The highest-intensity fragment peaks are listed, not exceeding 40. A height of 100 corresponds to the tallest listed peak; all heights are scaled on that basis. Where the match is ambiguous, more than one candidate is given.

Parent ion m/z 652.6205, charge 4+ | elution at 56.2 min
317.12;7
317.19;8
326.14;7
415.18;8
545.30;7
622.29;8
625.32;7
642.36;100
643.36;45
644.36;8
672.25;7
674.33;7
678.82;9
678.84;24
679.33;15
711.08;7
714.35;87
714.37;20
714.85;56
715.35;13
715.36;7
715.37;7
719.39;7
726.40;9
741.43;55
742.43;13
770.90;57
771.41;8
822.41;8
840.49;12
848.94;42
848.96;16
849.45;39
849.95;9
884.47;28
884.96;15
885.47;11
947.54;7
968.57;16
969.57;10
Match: VSEVYHGRLAMLAIVGAVVPDILGK
Confidence: 99%
PTMs: none | Chemical formula: C119H199N31O32S | Calculated mass: 2606.4618 Da | Precursor error: -3.4 ppm | Explained intensity: 66% | Bond coverage: 13 of 24 | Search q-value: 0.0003 | Protein: Chloroplast light-harvesting complex I protein (Lhca5, A8HPC6) | Neutral mass: 2606.453 Da | Order not fixed by the main ion series: V1-V4, Y5-H6, G7-M11, D21-I22, L23-K25
Explained peaks: 317.19 y3 +LGK, 545.30 y5 +DI, 642.36 y6 +P, 741.43 y7 +V, 840.49 y8 +V, 968.57 y10 +GA, 947.54 y19^2+, 415.18 b4, 715.36 b6 +YH, 622.29 b11^2+, 678.84 b12^2+ +L, 714.35 b13^2+ +A, 770.90 b14^2+ +I, 848.94 b16^2+ +VG, 884.47 b17^2+ +A, 625.32 y6-NH3, 822.41 y8-H2O, 643.36 y6 isotope, 742.43 y7 isotope, 969.57 y10 isotope

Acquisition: The biological source of the sample is Euglena gracilis. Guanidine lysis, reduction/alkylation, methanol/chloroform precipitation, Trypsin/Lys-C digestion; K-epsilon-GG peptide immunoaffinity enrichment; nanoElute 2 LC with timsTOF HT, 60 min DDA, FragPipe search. The sample: strain: NIES-48; material: cells; treatment: aerobic; medium: nitrogen-free modified Cramer-Myers medium pH 3.5; extract: K-epsilon-GG ubiquitin remnant peptide enrichment; method: timsTOF HT, 60 min gradient, DDA. Proteolysis: trypsin. Fragment tolerance: 0.5 m/z.